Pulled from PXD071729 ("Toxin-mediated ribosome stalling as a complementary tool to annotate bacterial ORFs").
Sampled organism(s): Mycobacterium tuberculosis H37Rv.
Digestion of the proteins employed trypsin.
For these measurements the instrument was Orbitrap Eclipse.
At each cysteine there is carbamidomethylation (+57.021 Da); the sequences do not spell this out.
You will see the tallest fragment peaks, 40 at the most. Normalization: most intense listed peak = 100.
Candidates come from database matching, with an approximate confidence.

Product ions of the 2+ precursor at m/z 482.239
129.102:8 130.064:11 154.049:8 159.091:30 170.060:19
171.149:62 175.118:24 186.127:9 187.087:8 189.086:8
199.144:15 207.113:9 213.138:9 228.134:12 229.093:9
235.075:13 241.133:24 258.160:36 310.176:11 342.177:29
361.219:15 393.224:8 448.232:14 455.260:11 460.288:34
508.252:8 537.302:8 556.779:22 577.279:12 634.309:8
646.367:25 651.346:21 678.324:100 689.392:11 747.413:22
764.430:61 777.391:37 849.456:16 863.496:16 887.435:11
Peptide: WVTECLR
Est. probability: 0.99
Molecular formula: C42H66N12O12S | Theoretical neutral mass: 962.4644 Da | Matched intensity: 31% | Bond coverage: 5 of 6 | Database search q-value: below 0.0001 | Protein: Hydroxymethylpyrimidine/phosphomethylpyrimidine kinase (thiD, P9WG77) | Organism: Mycobacterium tuberculosis | Residues the ladder does not order: C5-L6
Annotated peaks: imm W 159.09 | y1 175.12 | a2 258.16 | y3 448.23 | y4 577.28 | y5 678.32 | y6 777.39
Looks chimeric with: VVINNLYK (2+, m/z 481.79): b2 199.14 | y2 310.18 | y4 537.30 | y5 651.35 | y6 764.43 | y7 863.50